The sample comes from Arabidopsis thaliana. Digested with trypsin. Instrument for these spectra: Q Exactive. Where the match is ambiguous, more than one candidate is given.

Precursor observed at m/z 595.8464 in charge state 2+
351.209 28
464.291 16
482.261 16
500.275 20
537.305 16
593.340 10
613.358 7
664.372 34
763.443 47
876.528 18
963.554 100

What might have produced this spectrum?
1. VQSIVAEIFGK: 99%

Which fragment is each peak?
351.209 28 y3
464.291 16 y4
482.261 16 unknown
500.275 20 unknown
537.305 16 y10-H2O^2
593.340 10 y5
613.358 7 unknown
664.372 34 y6
763.443 47 y7
876.528 18 y8
963.554 100 y9

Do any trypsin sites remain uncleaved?
None.